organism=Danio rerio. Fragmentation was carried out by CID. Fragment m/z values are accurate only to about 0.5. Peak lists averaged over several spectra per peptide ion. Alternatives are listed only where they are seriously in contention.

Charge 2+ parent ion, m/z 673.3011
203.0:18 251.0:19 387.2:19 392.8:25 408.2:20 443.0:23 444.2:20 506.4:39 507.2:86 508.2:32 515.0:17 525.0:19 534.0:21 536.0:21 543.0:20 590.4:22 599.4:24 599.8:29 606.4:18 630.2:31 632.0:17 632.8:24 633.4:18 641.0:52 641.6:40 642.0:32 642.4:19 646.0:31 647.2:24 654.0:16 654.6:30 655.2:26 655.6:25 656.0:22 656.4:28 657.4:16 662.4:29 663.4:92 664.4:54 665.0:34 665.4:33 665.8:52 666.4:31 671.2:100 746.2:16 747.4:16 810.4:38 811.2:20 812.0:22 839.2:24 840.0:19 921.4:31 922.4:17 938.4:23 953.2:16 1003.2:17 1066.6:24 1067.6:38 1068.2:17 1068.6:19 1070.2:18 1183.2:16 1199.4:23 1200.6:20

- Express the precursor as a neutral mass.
  Applying (m/z − 1.00728) × 2 yields 1344.588 Da.

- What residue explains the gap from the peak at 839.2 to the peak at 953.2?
  That is a gap of 114.0, so it matches asparagine (N) (residue mass 114.0).

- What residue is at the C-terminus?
  K, lysine.

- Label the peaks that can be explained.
  251.0 a2, 408.2 b3, 507.2 y4, 508.2 y4 isotope, 536.0 b4, 599.8 y10 2+, 606.4 y5, 663.4 y6, 810.4 y7, 839.2 b7, 938.4 y8, 953.2 b8, 1067.6 y9, 1199.4 b10, 1200.6 b10 isotope

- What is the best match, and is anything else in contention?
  {"FMEQM[Oxidation]GVNM[Oxidation]VK": "very strong"}

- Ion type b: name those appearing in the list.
  b3, b4, b7, b8 and b10.